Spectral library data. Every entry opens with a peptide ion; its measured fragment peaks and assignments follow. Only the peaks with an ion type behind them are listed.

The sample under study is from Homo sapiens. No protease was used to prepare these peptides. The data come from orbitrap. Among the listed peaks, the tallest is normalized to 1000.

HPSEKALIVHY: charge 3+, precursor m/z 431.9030
136.076(466) Y immonium
235.120(732) b2
301.130(154) y2-H2O
316.662(94) b6-H2O^2+
319.141(1000) y2
350.220(99) internal-IVH
418.209(235) y3
442.231(83) internal-PSEK
513.267(139) internal-PSEKA
531.294(150) y4
561.280(84) b5-H2O
626.353(112) internal-PSEKAL
644.381(86) y5
Confidence: 0.99